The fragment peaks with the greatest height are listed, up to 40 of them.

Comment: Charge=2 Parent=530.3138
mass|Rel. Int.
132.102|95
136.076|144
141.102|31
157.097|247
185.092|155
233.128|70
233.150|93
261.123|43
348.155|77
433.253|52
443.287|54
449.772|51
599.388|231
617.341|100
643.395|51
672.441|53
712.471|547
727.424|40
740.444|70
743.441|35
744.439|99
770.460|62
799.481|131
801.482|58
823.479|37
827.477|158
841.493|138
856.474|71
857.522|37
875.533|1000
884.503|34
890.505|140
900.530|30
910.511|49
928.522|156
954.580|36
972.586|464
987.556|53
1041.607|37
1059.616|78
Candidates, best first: {"SPYLRPLTL": "99%"}
Modifications: none
Calculated mass: 1058.6124 Da
Intensity explained: 81%
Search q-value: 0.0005
Species: Homo sapiens
Fragment annotation: 132.102 y1; 233.150 y2; 443.287 y4; 599.388 y5; 712.471 y6; 875.533 y7; 972.586 y8; 185.092 b2; 348.155 b3; 617.341 b5; 827.477 b7; 928.522 b8; 857.522 y7-H2O; 954.580 y8-H2O; 910.511 b8-H2O; 157.097 a2; 799.481 a7; 900.530 a8; 1059.616 p; 233.128 internal PY-CO; 261.123 internal PY; 433.253 internal YLR; 740.444 internal PYLRPL; 136.076 imm(Y)

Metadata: The specimen is from Homo sapiens. Sample conditions: strain: C1R.B*07:02; material: B-lymphoblastoid cells; genotype: transfected with HLA-B*07:02; treatment: uninfected; extract: HLA class I peptides immunopurified with W6/32 antibody; fraction: pool 5. The samples were not digested with a protease. Tandem mass spectra were obtained on Q Exactive.